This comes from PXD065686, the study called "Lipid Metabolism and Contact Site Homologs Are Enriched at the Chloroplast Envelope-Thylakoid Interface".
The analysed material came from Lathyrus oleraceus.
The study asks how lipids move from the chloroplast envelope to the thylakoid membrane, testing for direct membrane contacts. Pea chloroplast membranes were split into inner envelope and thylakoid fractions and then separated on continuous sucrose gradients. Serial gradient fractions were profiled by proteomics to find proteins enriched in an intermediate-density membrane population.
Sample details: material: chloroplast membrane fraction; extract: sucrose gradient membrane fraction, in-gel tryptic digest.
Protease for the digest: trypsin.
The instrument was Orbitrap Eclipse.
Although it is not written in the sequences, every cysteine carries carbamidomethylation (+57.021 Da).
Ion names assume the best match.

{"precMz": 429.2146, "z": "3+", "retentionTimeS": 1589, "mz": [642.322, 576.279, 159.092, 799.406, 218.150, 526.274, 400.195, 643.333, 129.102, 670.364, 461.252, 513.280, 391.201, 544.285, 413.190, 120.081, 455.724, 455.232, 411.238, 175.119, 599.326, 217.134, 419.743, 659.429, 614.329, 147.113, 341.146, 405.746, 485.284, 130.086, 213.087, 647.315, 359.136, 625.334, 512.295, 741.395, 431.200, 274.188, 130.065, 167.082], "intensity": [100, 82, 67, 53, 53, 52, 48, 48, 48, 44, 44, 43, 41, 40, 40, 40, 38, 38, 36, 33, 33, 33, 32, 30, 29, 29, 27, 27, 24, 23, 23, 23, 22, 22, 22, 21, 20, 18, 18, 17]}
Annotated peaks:
| m/z | ion |
|---|---|
| 175.119 | y1+ |
| 274.188 | y2+ |
| 512.295 | y4+ |
| 599.326 | y5+ |
| 670.364 | y6+ |
| 799.406 | y7+ |
| 391.201 | y7-H2O++ |
| 455.232 | y8-H2O++ |
| 455.724 | y8-NH3++ |
| 120.081 | F immonium |
Possible sequences:
1. GGPFQEASTHVR [0.99]
Chemical formula: C55H84N18O18
Mass error: +0.7 ppm
Explained intensity: 24%
Bond coverage: 6 of 11
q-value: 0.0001
Species: Pisum sativum
Measured neutral mass: 1284.622 Da